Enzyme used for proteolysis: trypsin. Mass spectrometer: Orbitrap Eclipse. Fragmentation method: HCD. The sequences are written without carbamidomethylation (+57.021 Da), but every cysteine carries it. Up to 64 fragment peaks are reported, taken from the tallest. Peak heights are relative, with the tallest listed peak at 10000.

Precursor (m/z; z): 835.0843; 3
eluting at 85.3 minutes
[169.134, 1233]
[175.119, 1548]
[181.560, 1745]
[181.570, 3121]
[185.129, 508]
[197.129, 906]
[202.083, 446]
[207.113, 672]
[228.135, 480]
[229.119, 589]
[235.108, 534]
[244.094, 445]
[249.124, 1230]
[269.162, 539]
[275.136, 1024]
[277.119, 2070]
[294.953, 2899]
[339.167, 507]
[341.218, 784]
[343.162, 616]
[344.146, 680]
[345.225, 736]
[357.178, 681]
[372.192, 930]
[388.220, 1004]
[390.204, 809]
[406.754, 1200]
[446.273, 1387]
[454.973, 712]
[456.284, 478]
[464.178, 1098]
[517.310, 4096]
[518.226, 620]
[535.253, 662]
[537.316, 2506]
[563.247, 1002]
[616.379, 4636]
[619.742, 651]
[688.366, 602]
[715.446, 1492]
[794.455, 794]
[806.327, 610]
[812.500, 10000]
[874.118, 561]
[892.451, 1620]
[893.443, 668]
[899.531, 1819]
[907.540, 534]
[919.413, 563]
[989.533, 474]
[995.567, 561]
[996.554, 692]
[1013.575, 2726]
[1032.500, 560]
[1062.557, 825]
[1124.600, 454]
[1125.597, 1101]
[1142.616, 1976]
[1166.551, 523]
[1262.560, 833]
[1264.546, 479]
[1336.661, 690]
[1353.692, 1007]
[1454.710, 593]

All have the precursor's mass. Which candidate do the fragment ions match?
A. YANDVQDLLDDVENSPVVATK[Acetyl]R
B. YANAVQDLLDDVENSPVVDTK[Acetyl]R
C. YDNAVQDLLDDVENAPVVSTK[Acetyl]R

Answer: A (YANDVQDLLDDVENSPVVATK[Acetyl]R). The number of matched b and y ions is 18 for A, 4 for B and 12 for C.

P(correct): 99%
Peak identities:
* 169.134 = int. PV-CO
* 175.119 = y1
* 197.129 = int. PV
* 202.083 = int. NS
* 207.113 = a2
* 228.135 = int. VQ
* 229.119 = int. DL
* 235.108 = b2
* 244.094 = int. QD
* 343.162 = int. DVQ
* 344.146 = int. LDD
* 345.225 = y2
* 357.178 = int. QDL
* 406.754 = y7^2
* 446.273 = y3
* 464.178 = b4
* 517.310 = y4
* 535.253 = a5
* 563.247 = b5
* 616.379 = y5
* 715.446 = y6
* 806.327 = b7
* 812.500 = y7
* 899.531 = y8
* 919.413 = b8
* 995.567 = y9-H2O
* 996.554 = y9-NH3
* 1013.575 = y9
* 1032.500 = b9
* 1124.600 = y10-H2O
* 1125.597 = y10-NH3
* 1142.616 = y10
* 1262.560 = b11
* 1454.710 = y13-NH3